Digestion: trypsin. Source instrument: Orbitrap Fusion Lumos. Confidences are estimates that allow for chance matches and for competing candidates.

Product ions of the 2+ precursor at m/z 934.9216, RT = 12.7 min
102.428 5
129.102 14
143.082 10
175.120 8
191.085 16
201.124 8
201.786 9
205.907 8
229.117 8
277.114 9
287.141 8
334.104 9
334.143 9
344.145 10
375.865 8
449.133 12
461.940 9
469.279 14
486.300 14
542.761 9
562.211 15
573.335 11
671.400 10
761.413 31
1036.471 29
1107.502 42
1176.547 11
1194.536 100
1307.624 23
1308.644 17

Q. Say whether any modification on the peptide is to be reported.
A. Yes, specifically carbamidomethylation on C9.

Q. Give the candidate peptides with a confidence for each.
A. SMDDLLSAC[Carbamidomethyl]DTSSPLTR, 99%

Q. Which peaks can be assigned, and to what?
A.
m/z 175.120: y1+
m/z 191.085: a2+
m/z 201.124: internal-LS
m/z 229.117: internal-DL
m/z 334.104: b3+
m/z 344.145: internal-DDL
m/z 449.133: b4+
m/z 469.279: y4-NH3+
m/z 486.300: y4+
m/z 562.211: b5+
m/z 573.335: y5+
m/z 761.413: y7+
m/z 1036.471: y9+
m/z 1107.502: y10+
m/z 1194.536: y11+
m/z 1307.624: y12+

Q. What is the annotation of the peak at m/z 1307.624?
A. The ion y12+ accounts for m/z 1307.624: the last 12 residues (LSACDTSSPLTR), charge 1+.

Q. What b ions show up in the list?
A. b3, b4 and b5.

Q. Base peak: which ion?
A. The ion y11+ gives the peak at m/z 1194.536; it corresponds to the last 11 residues (SACDTSSPLTR), charge 1+.

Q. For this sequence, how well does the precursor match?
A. The error is -0.3 ppm relative to the theoretical m/z of 934.9219.